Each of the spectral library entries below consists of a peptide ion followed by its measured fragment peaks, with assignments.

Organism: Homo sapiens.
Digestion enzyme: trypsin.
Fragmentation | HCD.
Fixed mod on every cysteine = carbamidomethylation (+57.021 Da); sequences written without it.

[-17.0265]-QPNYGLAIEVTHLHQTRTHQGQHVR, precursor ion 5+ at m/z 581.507
(110.073) 12 immonium H; (129.104) 14; (136.077) 25 immonium Y; (143.119) 38 int. GL-CO; (145.099) 25;
(147.114) 10; (157.135) 36 int. LA-CO; (171.115) 31 int. GL; (173.094) 17; (175.121) 12 y1;
(181.099) 14 a2; (185.076) 20; (185.131) 13 int. LA; (191.083) 9 b2-H2O; (207.102) 8;
(209.094) 25 b2; (215.141) 9 int. IE-CO; (233.095) 13; (239.116) 9 int. TH; (242.152) 23 int. GLA;
(243.136) 10 int. IE; (250.121) 35 int. NY-CO; (278.117) 10 int. NY; (310.180) 11; (323.138) 100 b3;
(350.986) 9; (384.722) 42; (423.267) 9; (433.224) 8; (442.228) 25;
(458.207) 13 a4; (486.202) 8 b4; (498.204) 13; (512.275) 9; (518.273) 9;
(526.199) 9 b5-NH3; (543.225) 11 b5; (545.296) 9; (570.337) 17; (578.977) 15 y14 3+;
(596.333) 8 y5; (612.660) 24 y15 3+; (645.684) 27 y16 3+; (671.385) 29; (674.362) 22 y11 2+;
(681.345) 10; (682.696) 44; (688.699) 54 y17 3+; (726.393) 33 y18 3+; (734.372) 7 y12-NH3 2+;
(742.890) 75 y12 2+; (750.069) 38 y19 3+; (757.489) 16; (758.490) 16; (768.438) 13;
(799.430) 28 y13 2+; (799.932) 32 y13 2+ M+1; (867.964) 21 y14 2+; (918.482) 20 y15 2+; (968.520) 12;
(987.548) 9; (988.560) 17; (1032.546) 8 y17 2+; (1033.050) 12 y17 2+ M+1
ID confidence: 0.99

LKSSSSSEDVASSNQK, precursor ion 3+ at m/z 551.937
(129.103) 27 y1-H2O; (147.076) 2; (187.108) 7; (217.082) 2 int. SE; (239.094) 3;
(242.186) 4 b2; (243.107) 3 int. NQ; (255.020) 3; (256.003) 3; (258.145) 4 y2-NH3;
(273.030) 4; (275.171) 3 y2; (279.019) 4; (284.010) 14; (297.030) 7;
(299.063) 3; (313.024) 10; (331.161) 2; (332.110) 3 int. SED; (355.163) 3;
(372.189) 3 y3-NH3; (389.212) 6 y3; (454.974) 21; (455.961) 2; (461.210) 14 b9 2+;
(464.961) 26; (465.955) 9; (476.247) 25 y4; (477.243) 3; (478.979) 7;
(479.972) 13; (483.004) 3; (488.236) 15; (490.958) 3; (496.003) 4;
(496.749) 15; (496.992) 30; (497.983) 2; (505.984) 25; (506.979) 4;
(507.975) 8; (509.993) 7; (511.003) 4; (520.996) 10; (521.987) 9;
(539.007) 11; (563.280) 76 y5; (572.303) 2 b6-H2O; (616.303) 9 y6-H2O; (617.296) 3 y6-NH3;
(634.317) 100 y6; (659.332) 4 b7-H2O; (677.353) 2 b7; (680.232) 3; (733.384) 11 y7;
(806.387) 3 b8; (808.334) 4; (848.412) 14 y8; (903.404) 3 b9-H2O; (921.417) 55 b9;
(992.449) 2; (1020.483) 6 b10; (1160.609) 3; (1571.907) 2
ID confidence: 0.99

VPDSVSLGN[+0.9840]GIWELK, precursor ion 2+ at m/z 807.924
(129.103) 9 y1-H2O; (130.087) 7 y1-NH3; (147.113) 13 y1; (159.092) 10 immonium W; (169.134) 13 a2;
(185.092) 4 int. PD-CO; (197.129) 11 b2; (213.087) 32 int. PD; (242.187) 5 y2-H2O; (260.197) 27 y2;
(282.109) 19 int. PDS-H2O; (300.120) 27 int. PDS; (312.155) 16 b3; (316.129) 7 int. WE; (353.183) 10;
(371.193) 16 a4; (371.231) 6 y3-H2O; (381.177) 49 b4-H2O; (389.240) 13 y3; (399.188) 40 b4;
(429.214) 4 int. IWE; (450.199) 4; (452.250) 12; (464.214) 5; (468.210) 8;
(470.263) 25 a5; (480.247) 22 b5-H2O; (486.223) 8 int. PDSVS; (498.258) 13 b5; (563.285) 5;
(567.276) 7 b6-H2O; (571.310) 4; (575.321) 21 y4; (581.295) 13; (585.293) 8 b6;
(599.306) 9 int. PDSVSL; (662.355) 4; (670.378) 6 a7; (680.360) 5 b7-H2O; (688.406) 4 y5;
(698.373) 4 b7; (745.425) 41 y6; (749.386) 9 y14-H2O 2+; (758.390) 36 y14 2+; (771.363) 7;
(798.913) 6 prec-H2O 2+; (799.419) 8 prec-H2O 2+ M+1; (860.452) 24 y7; (870.423) 7 b9; (916.486) 6;
(917.474) 83 y8; (929.794) 7; (1030.558) 27 y9; (1040.533) 11 b11; (1099.588) 7 y10-H2O;
(1116.623) 8; (1117.593) 100 y10; (1216.659) 15 y11; (1303.700) 18 y12; (1355.650) 4 b13;
(1393.665) 6; (1394.193) 12; (1418.724) 19 y13; (1515.780) 3 y14
ID confidence: 0.99